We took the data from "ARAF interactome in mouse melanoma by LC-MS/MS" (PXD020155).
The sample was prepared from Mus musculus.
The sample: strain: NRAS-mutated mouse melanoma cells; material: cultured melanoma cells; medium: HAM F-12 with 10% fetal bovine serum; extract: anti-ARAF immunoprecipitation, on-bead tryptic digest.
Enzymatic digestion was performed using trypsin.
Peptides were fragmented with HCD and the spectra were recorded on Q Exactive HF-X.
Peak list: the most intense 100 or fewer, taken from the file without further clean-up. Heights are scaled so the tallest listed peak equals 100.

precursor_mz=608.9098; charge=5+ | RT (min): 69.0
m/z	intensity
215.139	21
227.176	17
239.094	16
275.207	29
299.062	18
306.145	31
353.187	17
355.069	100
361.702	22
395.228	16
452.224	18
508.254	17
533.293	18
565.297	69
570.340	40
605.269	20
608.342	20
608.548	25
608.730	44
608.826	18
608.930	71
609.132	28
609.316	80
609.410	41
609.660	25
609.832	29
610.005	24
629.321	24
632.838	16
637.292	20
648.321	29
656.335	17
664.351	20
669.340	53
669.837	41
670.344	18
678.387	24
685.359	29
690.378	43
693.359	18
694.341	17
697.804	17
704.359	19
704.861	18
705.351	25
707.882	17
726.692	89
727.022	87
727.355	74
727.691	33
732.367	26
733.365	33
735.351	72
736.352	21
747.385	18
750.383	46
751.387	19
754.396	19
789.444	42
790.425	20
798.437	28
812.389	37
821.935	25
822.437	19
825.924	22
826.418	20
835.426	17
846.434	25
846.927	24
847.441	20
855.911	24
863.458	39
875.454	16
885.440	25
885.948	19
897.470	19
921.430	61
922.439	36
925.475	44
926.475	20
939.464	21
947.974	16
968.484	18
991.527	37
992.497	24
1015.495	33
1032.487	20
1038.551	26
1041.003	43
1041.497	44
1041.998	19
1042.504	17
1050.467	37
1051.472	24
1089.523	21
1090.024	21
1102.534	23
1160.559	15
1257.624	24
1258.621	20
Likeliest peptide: GQSVHQLLPPTYRDVWLEWSDEEKK
Chance of being right: 90%
Other candidates: none close
Chemical formula: C138H206N36O42
Bonds covered: 11 of 24
Organism: Mus musculus
Residues the ladder does not order: G1-Q6, P10-V15, W16-L17
Labelled peaks:
275.21,y2
452.22,int. QSVH
533.29,y4
637.29,b6
648.32,y5
664.35,b17^3+
694.34,y16^3+
726.69,y17^3+
727.02,y17^3+ iso1
727.36,y17^3+ iso2
727.69,y17^3+ iso3
732.37,b7-18
733.37,b7-17
735.35,y6
736.35,y6 iso1
750.38,b7
751.39,b7 iso1
846.43,b15^2+
863.46,b8
921.43,y7
922.44,y7 iso1
1032.49,y16-17^2+
1041.00,y16^2+
1041.50,y16^2+ iso1
1042.00,y16^2+ iso2
1042.50,y16^2+ iso3
1050.47,y8
1051.47,y8 iso1
1089.52,y17^2+
1090.02,y17^2+ iso1
1257.62,y20-18^2+